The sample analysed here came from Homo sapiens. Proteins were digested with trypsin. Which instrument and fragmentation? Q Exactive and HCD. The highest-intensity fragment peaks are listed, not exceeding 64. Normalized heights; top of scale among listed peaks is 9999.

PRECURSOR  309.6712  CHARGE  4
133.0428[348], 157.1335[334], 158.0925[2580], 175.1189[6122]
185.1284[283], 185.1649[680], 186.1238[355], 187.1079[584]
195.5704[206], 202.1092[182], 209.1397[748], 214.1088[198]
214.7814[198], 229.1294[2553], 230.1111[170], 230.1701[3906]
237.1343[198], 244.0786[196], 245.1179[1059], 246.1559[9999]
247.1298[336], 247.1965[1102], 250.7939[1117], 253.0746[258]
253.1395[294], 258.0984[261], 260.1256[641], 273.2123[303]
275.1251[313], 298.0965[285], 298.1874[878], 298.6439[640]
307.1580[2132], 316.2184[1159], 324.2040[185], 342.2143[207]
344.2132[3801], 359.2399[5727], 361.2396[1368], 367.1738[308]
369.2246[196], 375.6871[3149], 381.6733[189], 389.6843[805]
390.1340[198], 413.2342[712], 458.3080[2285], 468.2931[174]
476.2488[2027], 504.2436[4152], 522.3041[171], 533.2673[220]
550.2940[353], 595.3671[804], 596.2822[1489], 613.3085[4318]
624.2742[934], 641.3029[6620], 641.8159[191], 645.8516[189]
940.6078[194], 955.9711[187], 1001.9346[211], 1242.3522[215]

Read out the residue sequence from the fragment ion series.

Precursor neutral mass is 1234.656 Da (m/z 309.6712, charge state 4+).

y series, read from the C-terminus, beginning at water plus a proton (19.018):
y1 175.1189: +156.1011 = R
y2 246.1559: +71.0370 = A
y3 359.2399: +113.0840 = L/I
y4 458.3080: +99.0681 = V
y5 595.3671: +137.0591 = H
From the final y ion to the full peptide (MH+): 640.30 = a gap, left open

For the b series, read from the N-terminus and start from a proton (1.007):
b1 344.2132: +343.2059 = N with the terminal +229.16
b2 504.2436: +160.0304 = C(+57.02)
b3 641.3029: +137.0593 = H

We match the spectrum to [TMT6plex]-NC[Carbamidomethyl]HHVIAR, calculated mass 1234.656 Da. The masses do not tell L from I, so that choice is not read from the ladders.

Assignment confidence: firm
Ions assigned: 133.0428 = imm. C(cam) | 157.1335 = int. IA-CO | 158.0925 = y1-NH3 | 175.1189 = y1 | 185.1284 = int. IA | 209.1397 = int. HV-CO | 229.1294 = y2-NH3 | 230.1701 = intact tag | 237.1343 = int. HV | 246.1559 = y2 | 247.1298 = int. HH-CO | 260.1256 = b4+++ | 275.1251 = int. HH | 298.0965 = int. C[Carbamidomethyl]H | 298.1874 = y5++ | 316.2184 = a1 | 342.2143 = y3-NH3 | 344.2132 = b1 | 359.2399 = y3 | 389.6843 = b4++ | 458.3080 = y4 | 476.2488 = a2 | 504.2436 = b2 | 595.3671 = y5 | 613.3085 = a3 | 624.2742 = b3-NH3 | 641.3029 = b3